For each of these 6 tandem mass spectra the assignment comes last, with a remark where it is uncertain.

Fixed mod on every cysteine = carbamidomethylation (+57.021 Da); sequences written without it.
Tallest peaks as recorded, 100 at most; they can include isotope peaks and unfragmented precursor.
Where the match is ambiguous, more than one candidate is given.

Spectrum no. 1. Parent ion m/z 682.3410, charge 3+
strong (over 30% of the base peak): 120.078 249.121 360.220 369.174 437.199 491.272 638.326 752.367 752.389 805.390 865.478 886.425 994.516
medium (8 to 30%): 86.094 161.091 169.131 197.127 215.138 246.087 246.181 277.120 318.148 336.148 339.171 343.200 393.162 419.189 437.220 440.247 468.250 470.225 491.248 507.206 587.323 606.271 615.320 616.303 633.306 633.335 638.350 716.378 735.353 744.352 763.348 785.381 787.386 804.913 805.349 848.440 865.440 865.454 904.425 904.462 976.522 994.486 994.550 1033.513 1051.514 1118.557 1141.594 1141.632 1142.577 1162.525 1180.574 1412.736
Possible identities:
  TSFTPVGDVFELNFMNVK | 99%
Elemental formula: C94H141N21O28S | Error: +1.8 ppm | Matched intensity: 56% | Bonds covered: 10 of 17 | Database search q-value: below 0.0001 | Taxon: Homo sapiens
Assigned peaks: 246.181 -> y2+; 360.220 -> y3+; 491.272 -> y4+; 638.326 -> y5+; 752.367 -> y6+; 865.454 -> y7+; 994.516 -> y8+; 1141.594 -> y9+; 804.913 -> y14++; 437.199 -> b4+; 633.335 -> b6+; 904.425 -> b9+; 1051.514 -> b10+; 1180.574 -> b11+; 343.200 -> y3-NH3+; 735.353 -> y6-NH3+; 848.440 -> y7-NH3+; 318.148 -> b3-H2O+; 419.189 -> b4-H2O+; 615.320 -> b6-H2O+; 886.425 -> b9-H2O+; 1033.513 -> b10-H2O+; 1162.525 -> b11-H2O+; 161.091 -> a2+; 197.127 -> internal-PV; 277.120 -> internal-FE; 369.174 -> internal-PVGD; 393.162 -> internal-NFM; 507.206 -> internal-NFMN; 86.094 -> imm(L/I); 120.078 -> imm(F)

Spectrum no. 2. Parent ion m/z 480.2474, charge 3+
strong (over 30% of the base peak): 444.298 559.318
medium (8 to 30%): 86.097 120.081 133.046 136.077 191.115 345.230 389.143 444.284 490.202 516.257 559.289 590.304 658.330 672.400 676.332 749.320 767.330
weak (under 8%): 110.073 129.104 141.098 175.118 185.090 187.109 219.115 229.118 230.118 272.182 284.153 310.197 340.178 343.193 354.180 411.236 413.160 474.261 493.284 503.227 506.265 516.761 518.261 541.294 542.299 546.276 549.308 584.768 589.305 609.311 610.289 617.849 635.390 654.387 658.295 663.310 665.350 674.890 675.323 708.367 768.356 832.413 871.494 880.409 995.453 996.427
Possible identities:
  QTLYTCLDVGLR | 99%
Elemental formula: C62H103N17O20S | Error: -5.7 ppm | Matched intensity: 50% | Bonds covered: 8 of 11 | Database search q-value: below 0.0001 | Taxon: Homo sapiens
Assigned peaks: 175.118 -> y1+; 345.230 -> y3+; 444.298 -> y4+; 559.318 -> y5+; 672.400 -> y6+; 230.118 -> b2+; 343.193 -> b3+; 506.265 -> b4+; 767.330 -> b6+; 880.409 -> b7+; 995.453 -> b8+; 542.299 -> y5-NH3+; 654.387 -> y6-H2O+; 589.305 -> b5-H2O+; 749.320 -> b6-H2O+; 229.118 -> internal-LD; 86.097 -> imm(L/I); 136.077 -> imm(Y)

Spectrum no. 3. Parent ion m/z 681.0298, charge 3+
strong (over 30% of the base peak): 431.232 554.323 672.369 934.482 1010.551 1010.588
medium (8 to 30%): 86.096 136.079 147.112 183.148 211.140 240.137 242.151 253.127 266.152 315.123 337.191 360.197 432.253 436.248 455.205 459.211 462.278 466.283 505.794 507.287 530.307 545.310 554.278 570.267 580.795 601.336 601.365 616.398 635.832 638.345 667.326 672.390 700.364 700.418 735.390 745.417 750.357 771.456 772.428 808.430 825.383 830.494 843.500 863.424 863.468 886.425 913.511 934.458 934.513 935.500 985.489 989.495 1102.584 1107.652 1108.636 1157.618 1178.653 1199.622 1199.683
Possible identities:
  LAACGPPPVAPPAAVAAVAGGAR | 99%
Elemental formula: C90H149N27O25S | Error: -12.9 ppm | Matched intensity: 40% | Bonds covered: 13 of 22 | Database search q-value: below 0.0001 | Taxon: Homo sapiens
Assigned peaks: 360.197 -> y4+; 431.232 -> y5+; 530.307 -> y6+; 601.336 -> y7+; 672.369 -> y8+; 771.456 -> y9+; 913.511 -> y11+; 1010.588 -> y12+; 505.794 -> y12++; 554.323 -> y13++; 1178.653 -> y14+; 570.267 -> b6+; 667.326 -> b7+; 934.482 -> b10+; 1199.622 -> b13+; 455.205 -> b5-H2O+; 242.151 -> internal-AAV; 266.152 -> internal-APP; 86.096 -> imm(L/I)

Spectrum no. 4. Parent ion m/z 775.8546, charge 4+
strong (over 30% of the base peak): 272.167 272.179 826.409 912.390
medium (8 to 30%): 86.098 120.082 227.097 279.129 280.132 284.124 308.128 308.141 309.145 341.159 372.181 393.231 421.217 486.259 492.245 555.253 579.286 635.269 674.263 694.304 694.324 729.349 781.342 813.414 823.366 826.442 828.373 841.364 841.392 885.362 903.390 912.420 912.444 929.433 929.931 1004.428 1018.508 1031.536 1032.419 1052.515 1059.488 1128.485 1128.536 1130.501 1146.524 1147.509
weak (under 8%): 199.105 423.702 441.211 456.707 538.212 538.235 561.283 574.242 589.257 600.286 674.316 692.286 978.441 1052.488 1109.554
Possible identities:
  [Acetyl]-AGHLASDFAFSPPPGGGGDGPGGPEPGWVDPR | 90%
Elemental formula: C139H194N38O44 | Error: -7.0 ppm | Matched intensity: 46% | Bonds covered: 14 of 31 | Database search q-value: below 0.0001 | Taxon: Homo sapiens
Assigned peaks: 272.167 -> y2+; 486.259 -> y4+; 826.409 -> y7+; 1052.515 -> y9+; 1109.554 -> y10+; 929.433 -> y20++; 1130.501 -> y24++; 308.141 -> b3+; 421.217 -> b4+; 579.286 -> b6+; 694.324 -> b7+; 841.392 -> b8+; 912.420 -> b9+; 456.707 -> b9++; 1059.488 -> b10+; 1146.524 -> b11+; 561.283 -> b6-H2O+; 823.366 -> b8-H2O+; 284.124 -> internal-GPE; 341.159 -> internal-PGW; 555.253 -> internal-PGWVD; 86.098 -> imm(L/I); 120.082 -> imm(F); 929.931 -> y20++ M+1

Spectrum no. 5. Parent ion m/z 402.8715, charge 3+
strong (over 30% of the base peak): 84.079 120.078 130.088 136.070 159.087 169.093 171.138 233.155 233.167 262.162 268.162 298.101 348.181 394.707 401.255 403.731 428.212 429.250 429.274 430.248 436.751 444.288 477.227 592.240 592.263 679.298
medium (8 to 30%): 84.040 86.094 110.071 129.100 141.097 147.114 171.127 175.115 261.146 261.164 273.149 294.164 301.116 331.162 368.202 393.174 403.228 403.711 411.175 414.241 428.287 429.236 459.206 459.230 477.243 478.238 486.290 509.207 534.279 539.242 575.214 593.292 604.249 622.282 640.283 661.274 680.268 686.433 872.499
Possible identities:
  FLPAVSDENSK | 99%
Elemental formula: C53H83N13O19 | Error: -0.1 ppm | Matched intensity: 28% | Bonds covered: 7 of 10 | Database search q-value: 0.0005 | Taxon: Homo sapiens
Assigned peaks: 147.114 -> y1+; 348.181 -> y3+; 477.227 -> y4+; 592.263 -> y5+; 679.298 -> y6+; 261.164 -> b2+; 429.250 -> b4+; 130.088 -> y1-NH3+; 331.162 -> y3-NH3+; 459.230 -> y4-H2O+; 661.274 -> y6-H2O+; 233.167 -> a2+; 86.094 -> imm(L/I); 120.078 -> imm(F)

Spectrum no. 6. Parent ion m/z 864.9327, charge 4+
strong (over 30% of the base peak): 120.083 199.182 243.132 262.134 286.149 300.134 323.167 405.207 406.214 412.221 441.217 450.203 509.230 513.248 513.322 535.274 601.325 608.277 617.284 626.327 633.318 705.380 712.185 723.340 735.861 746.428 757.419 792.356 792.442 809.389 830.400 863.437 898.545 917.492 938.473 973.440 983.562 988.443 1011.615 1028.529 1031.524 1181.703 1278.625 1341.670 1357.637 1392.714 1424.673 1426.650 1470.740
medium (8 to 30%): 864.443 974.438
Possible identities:
  LALDCSGQQVAVDLFLLSGQYSDLASLGCISR | 60%
Assigned peaks: 535.274 -> y4+; 705.380 -> y6+; 1341.670 -> y12+; 973.440 -> b9+; 1357.637 -> b13+; 1470.740 -> b14+; 120.083 -> imm(F); 974.438 -> b9+ M+1

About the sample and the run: organism=Homo sapiens. Shotgun proteome profiling of a human induced pluripotent stem cell line using a long monolithic silica C18 column without prefractionation. Replicate injections were measured to build a protein database; no experimental comparison is designed. Tryptic peptides from 4 µg cell lysate, injected onto 2 m monolithic silica C18 capillary column (100 µm i.d.), 8 h gradient at 500 nL/min, TripleTOF 5600. Peptides were produced with trypsin as the protease. For these measurements the instrument was TripleTOF 5600.